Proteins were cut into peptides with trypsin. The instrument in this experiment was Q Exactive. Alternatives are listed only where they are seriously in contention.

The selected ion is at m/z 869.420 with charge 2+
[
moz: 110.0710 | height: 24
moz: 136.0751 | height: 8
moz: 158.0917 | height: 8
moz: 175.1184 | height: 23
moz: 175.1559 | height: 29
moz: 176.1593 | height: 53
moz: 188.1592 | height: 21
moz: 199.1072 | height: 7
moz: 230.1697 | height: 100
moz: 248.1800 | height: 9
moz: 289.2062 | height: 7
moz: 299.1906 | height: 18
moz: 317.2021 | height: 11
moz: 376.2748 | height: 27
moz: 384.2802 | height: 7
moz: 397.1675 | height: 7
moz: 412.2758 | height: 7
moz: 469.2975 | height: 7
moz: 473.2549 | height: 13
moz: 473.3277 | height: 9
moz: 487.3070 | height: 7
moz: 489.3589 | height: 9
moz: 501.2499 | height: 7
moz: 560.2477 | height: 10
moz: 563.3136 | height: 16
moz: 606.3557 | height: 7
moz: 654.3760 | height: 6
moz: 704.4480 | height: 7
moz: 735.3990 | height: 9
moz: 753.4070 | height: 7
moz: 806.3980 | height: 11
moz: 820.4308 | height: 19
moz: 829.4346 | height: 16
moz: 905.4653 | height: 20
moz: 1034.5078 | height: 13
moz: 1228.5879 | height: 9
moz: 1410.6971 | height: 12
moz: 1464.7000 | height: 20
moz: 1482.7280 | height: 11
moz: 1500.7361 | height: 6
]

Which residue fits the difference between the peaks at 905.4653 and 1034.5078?
The residue matching the gap of 129.0425 is glutamate (E), residue mass 129.0426.

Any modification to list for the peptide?
Yes. On the peptide: a TMT 6/10/11-plex tag on the N-terminus and phosphorylation on S1.

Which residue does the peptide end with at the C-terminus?
R, arginine.

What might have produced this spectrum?
[TMT6plex]-S[Phospho]LGHEVNELTSSR
How sure: confident, 99%

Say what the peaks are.
110.0710 [immonium H]; 158.0917 [y1-NH3]; 175.1184 [y1]; 230.1697 [whole tag]; 397.1675 [b1]; 412.2758 [b2-H3PO4]; 469.2975 [b3-H3PO4]; 563.3136 [y5]; 606.3557 [b4-H3PO4]; 735.3990 [b5-H3PO4]; 806.3980 [y7]; 820.4308 [precursor-H3PO4++]; 905.4653 [y8]; 1034.5078 [y9]; 1228.5879 [y11]

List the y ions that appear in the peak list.
y1, y5, y7, y8, y9 and y11.

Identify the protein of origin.
Girdin (CCDC88A, Q3V6T2), residues 449 to 461.